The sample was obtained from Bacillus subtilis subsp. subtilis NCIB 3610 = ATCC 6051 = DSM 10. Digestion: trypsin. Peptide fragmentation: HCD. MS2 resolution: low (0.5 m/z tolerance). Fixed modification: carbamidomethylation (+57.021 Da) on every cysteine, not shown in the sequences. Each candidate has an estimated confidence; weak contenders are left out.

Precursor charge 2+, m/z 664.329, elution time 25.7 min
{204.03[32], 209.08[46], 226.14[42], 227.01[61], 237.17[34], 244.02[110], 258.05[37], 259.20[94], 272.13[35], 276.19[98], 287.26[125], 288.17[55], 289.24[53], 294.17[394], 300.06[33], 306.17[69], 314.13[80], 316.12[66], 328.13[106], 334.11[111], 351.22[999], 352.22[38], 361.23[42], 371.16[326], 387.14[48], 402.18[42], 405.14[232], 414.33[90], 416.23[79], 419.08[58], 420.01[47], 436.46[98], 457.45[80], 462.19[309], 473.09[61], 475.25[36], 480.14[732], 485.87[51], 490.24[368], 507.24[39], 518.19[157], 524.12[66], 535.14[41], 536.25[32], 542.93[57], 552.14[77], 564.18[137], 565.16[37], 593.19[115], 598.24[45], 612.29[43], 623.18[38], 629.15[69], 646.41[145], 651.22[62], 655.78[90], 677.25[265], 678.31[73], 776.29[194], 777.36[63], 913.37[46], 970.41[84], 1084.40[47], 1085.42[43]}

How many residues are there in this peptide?
It has 11 residues.

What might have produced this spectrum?
DQNGHVIQFNR
Assignment confidence: confident, 99%

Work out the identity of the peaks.
564.18: y4; 677.25: y5; 776.29: y6; 913.37: y7; 457.45: y7++; 970.41: y8; 1084.40: y9; 244.02: b2; 552.14: b5; 651.22: b6; 272.13: y2-NH3; 419.08: y3-NH3; 227.01: b2-NH3; 535.14: b5-NH3; 387.14: a4; 524.12: a5; 623.18: a6; 565.16: y4 M+1; 678.31: y5 M+1; 777.36: y6 M+1